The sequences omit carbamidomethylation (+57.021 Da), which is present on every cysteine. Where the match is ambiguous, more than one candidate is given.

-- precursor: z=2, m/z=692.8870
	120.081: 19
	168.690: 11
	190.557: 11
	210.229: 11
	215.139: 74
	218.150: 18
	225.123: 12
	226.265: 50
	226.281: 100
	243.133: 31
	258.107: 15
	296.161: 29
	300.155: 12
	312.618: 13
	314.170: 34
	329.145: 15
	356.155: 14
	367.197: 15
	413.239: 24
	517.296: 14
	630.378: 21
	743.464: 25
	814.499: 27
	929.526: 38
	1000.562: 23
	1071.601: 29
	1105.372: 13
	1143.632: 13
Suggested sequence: ELAAADALLADIAK - confident, 99%
Calculated mass: 1383.7609 Da | Precursor error: -1.1 ppm | Source protein: Rubisco LSMT substrate-binding domain-containing protein (CHLRE_09g388500v5, A0A2K3DDP1) | Protein's organism: Chlamydomonas reinhardtii
Matched peaks: 218.150 -> y2 | 517.296 -> y5 | 630.378 -> y6 | 743.464 -> y7 | 814.499 -> y8 | 929.526 -> y9 | 1000.562 -> y10 | 1071.601 -> y11 | 243.133 -> b2 | 314.170 -> b3 | 225.123 -> b2-H2O | 296.161 -> b3-H2O | 367.197 -> b4-H2O | 215.139 -> a2 | 258.107 -> int AAD | 300.155 -> int DAL | 329.145 -> int AAAD | 413.239 -> int DALL

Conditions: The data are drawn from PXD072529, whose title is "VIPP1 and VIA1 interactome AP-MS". Species listed for the study: Synechocystis sp. PCC 6803 and Chlamydomonas reinhardtii. Experimental condition: extract: co-immunoprecipitation eluate, in-gel trypsin digest. The sample was digested using trypsin. Ions fragmented via HCD.